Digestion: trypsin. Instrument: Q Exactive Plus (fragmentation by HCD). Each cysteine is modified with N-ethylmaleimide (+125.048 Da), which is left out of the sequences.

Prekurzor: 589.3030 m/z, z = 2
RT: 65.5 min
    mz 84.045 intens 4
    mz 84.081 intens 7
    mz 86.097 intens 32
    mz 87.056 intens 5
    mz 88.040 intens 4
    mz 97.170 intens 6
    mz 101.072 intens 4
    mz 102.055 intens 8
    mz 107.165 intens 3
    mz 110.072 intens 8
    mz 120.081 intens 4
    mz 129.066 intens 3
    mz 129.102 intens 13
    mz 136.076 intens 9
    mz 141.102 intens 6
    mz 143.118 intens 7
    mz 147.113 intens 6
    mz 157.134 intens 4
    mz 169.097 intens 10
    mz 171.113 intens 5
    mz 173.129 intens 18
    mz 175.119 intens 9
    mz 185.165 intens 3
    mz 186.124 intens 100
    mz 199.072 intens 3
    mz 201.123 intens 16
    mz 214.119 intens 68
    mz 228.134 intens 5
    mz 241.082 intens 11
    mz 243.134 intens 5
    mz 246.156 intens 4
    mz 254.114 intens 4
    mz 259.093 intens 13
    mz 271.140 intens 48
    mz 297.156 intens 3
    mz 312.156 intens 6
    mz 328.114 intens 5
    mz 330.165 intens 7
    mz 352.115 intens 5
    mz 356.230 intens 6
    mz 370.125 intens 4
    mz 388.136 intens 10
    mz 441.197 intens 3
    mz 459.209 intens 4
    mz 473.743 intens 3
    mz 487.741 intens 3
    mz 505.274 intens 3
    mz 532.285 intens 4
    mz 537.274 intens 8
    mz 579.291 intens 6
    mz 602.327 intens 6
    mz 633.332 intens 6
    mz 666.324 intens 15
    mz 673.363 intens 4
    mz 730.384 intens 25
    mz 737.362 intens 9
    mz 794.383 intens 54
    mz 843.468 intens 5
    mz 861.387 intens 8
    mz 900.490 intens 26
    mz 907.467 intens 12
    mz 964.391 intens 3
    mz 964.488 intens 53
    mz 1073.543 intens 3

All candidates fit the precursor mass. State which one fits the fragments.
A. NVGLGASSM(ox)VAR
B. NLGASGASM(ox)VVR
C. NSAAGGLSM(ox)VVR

The answer is A.

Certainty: 99%
Peaks accounted for:
186.124,a2
214.119,b2
794.383,y8
964.488,y10
271.140,b3
86.097,imm. L/I
900.490,y10-CH4SO
730.384,y8-CH4SO
666.324,y6
907.467,y9
175.119,y1
737.362,y7
143.118,int. GL-CO
602.327,y6-CH4SO
579.291,y5
171.113,int. GL
228.134,int. GLG
87.056,a1
843.468,y9-CH4SO
101.072,int. GA-CO
532.285,y11 2+
254.114,b3-NH3
673.363,y7-CH4SO
246.156,y2
129.066,int. GA
473.743,y10-H2O 2+